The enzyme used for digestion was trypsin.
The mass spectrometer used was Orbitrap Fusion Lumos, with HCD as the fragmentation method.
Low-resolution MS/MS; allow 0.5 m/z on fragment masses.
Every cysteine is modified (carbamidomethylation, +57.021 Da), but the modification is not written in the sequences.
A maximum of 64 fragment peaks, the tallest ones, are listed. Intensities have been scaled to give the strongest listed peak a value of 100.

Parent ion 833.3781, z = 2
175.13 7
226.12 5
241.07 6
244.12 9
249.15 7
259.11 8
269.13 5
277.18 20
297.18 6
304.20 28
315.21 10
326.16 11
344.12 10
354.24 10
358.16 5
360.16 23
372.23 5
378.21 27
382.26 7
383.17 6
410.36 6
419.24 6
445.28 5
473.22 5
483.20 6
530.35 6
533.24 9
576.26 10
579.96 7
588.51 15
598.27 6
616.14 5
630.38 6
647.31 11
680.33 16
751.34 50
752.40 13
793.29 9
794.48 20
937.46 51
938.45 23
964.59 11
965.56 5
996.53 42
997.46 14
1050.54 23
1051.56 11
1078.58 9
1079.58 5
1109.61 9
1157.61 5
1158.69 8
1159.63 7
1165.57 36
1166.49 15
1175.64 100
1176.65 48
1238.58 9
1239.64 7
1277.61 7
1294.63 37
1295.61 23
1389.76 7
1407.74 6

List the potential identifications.
1) GGGSIEDLWAFNDER 99%

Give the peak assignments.
175.13 y1; 241.07 b4-18; 259.11 b4; 304.20 y2; 354.24 b5-18; 372.23 b5; 419.24 y3; 473.22 a6; 483.20 b6-18; 533.24 y4; 598.27 b7-18; 616.14 b7; 680.33 y5; 751.34 y6; 752.40 y6 isotope; 937.46 y7; 938.45 y7 isotope; 1050.54 y8; 1051.56 y8 isotope; 1165.57 y9; 1166.49 y9 isotope; 1277.61 y10-17; 1294.63 y10; 1295.61 y10 isotope; 1389.76 y11-18; 1407.74 y11

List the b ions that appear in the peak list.
b4, b5 and b7.

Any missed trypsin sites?
No, none.

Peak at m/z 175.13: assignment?
m/z 175.13 = y1; the last residue (R), charge 1+.

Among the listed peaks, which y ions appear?
y1, y2, y3, y4, y5, y6, y7, y8, y9, y10 and y11.